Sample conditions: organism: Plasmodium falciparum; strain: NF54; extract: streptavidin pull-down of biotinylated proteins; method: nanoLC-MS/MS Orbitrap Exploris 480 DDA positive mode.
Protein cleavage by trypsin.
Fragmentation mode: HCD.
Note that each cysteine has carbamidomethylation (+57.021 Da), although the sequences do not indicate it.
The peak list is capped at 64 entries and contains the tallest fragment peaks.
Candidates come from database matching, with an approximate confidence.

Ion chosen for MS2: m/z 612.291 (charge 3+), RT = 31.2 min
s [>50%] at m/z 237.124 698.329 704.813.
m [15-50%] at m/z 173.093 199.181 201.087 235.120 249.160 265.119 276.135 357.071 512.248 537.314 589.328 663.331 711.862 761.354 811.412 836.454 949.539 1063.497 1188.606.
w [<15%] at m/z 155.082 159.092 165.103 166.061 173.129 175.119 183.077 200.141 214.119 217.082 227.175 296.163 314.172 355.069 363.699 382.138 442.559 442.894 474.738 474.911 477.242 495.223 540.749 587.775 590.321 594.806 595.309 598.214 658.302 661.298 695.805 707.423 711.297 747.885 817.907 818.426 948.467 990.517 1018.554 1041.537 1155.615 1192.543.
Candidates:
1) EALLSEEDHLWSSYR | 99%
Formula: C81H119N21O28
Calculated monoisotopic mass: 1833.8533 Da
Order not shown by the fragments: E1-A2, S12-Y14
Annotated peaks: 159.092 Imm-W; 173.093 a2; 175.119 y1; 183.077 b2-H2O; 201.087 b2; 296.163 b3-H2O; 314.172 b3; 382.138 int(EDH); 474.738 y7 2+; 495.223 y4-NH3; 512.248 y4; 587.775 y9-H2O 2+; 661.298 y10 2+; 695.805 y11-H2O 2+; 698.329 y5; 704.813 y11 2+; 761.354 y12 2+; 811.412 y6; 948.467 y7; 1063.497 y8; 1192.543 y9